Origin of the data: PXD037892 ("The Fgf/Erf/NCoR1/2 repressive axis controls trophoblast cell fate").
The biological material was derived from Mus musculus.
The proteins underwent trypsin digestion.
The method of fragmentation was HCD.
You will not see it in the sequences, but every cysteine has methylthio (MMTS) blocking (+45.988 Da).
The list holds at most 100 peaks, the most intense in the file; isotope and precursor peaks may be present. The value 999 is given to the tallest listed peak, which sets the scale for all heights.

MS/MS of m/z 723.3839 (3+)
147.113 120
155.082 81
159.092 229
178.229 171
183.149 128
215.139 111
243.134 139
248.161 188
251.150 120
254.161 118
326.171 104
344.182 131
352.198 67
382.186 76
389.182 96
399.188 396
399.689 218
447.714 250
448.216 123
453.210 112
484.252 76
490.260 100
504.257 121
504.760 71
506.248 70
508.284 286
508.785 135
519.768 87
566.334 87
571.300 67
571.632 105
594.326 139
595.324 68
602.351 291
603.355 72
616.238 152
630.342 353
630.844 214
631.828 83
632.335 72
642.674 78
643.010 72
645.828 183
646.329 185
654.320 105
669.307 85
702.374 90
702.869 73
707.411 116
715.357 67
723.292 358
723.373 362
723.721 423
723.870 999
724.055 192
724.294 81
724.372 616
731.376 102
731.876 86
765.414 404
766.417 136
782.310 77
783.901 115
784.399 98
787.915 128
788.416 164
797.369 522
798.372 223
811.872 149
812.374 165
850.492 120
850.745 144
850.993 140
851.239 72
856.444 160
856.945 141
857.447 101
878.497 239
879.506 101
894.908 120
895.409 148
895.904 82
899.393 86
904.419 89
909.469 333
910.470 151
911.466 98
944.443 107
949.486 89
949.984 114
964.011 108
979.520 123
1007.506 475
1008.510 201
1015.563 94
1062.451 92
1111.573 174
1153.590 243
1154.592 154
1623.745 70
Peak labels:
y1: 147.113
y2: 248.161
y6: 602.351
y7: 765.414
y8: 878.497
y9: 1015.563
y9 2+: 508.284
y11 2+: 630.342
y13 2+: 731.376
y14 2+: 787.915
y15 2+: 856.444
y17 3+: 642.674
b2: 243.134
b3: 344.182
b5: 594.326
b6: 707.411
b8: 909.469
b10: 1153.590
b11 2+: 645.828
b12 2+: 702.374
b13 2+: 783.901
b3-H2O: 326.171
a2: 215.139
a5: 566.334
internal-TLH: 352.198
internal-PFH: 382.186
internal-HISD: 453.210
y9 2+ 13C: 508.785
b5 13C: 595.324
y6 13C: 603.355
y11 2+ 13C: 630.844
y17 3+ 13C: 643.010
b11 2+ 13C: 646.329
y13 2+ 13C: 731.876
y7 13C: 766.417
b13 2+ 13C: 784.399
y14 2+ 13C: 788.416
y15 2+ 13C: 856.945
y15 2+ 13C2: 857.447
y8 13C: 879.506
b8 13C: 910.470
b8 13C2: 911.466
b10 13C: 1154.592
Call: LETLHISDPFHIYPASVTK (99%)
Formula: C101H154N24O29 | Mass error: -0.7 ppm | Matched intensity: 39% | Backbone bonds with an ion: 12 of 18 | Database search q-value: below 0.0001 | Organism: Mus musculus | Measured neutral mass: 2167.130 Da | Order not shown by the fragments: L1-E2, S7-D8, P9-F10, P14-V17